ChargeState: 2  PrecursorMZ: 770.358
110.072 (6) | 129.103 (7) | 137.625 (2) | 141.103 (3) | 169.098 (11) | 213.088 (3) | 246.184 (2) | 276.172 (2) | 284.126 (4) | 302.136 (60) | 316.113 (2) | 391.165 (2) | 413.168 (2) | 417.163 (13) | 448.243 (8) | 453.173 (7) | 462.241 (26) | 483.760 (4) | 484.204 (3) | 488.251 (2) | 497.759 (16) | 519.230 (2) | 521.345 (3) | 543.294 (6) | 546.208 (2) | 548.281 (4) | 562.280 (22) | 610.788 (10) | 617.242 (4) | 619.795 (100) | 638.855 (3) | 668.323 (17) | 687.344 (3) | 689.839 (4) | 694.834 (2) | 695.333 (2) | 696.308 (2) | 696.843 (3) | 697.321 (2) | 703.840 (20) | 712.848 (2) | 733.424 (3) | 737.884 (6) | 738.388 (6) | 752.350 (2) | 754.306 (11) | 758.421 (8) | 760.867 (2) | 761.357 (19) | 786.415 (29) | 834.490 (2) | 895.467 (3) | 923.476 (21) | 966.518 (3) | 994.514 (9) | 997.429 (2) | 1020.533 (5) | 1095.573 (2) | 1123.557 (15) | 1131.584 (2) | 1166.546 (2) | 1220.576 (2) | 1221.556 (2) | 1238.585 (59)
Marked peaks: 110.072 = H immonium; 141.103 = internal-PA-CO; 169.098 = internal-PA; 213.088 = internal-DP; 284.126 = y3-H2O; 302.136 = y3; 316.113 = internal-AED; 413.168 = internal-AEDP; 417.163 = y4; 453.173 = internal-HAED; 462.241 = b9^2+; 497.759 = b10^2+; 543.294 = b5; 546.208 = y5; 562.280 = b11^2+; 610.788 = b12-H2O^2+; 617.242 = y6; 619.795 = b12^2+; 668.323 = b13^2+; 687.344 = b7; 694.834 = b14-H2O^2+; 695.333 = b14-NH3^2+; 703.840 = b14^2+; 754.306 = y7; 758.421 = a8; 761.357 = precursor-H2O^2+; 786.415 = b8; 923.476 = b9; 966.518 = a10; 994.514 = b10; 997.429 = y10; 1123.557 = b11; 1220.576 = b12-H2O; 1221.556 = b12-NH3; 1238.585 = b12
Putative IDs: {"LSARDSGVHAEDPAD": "99%"}
Chemical formula: C62H98N20O26 | Monoisotopic mass: 1538.6961 Da | Bond coverage: 9 of 14 | Protein match: Putative regulatory protein DEACI_0134 (DEACI_0134, A0A8S0WQS7) | Residues: 77-91 | Species: Acididesulfobacillus acetoxydans

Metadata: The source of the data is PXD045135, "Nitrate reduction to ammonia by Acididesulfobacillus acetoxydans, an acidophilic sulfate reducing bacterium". Biological source: Acididesulfobacillus acetoxydans. Experimental condition: strain: DSM 29876; material: cells; medium: anoxic basal medium with glycerol and yeast extract; time: mid-exponential phase; treatment: sulfate as electron acceptor (20 mM sulfate). Proteins were subjected to digestion with trypsin. Instrument: Orbitrap Exploris 480, HCD.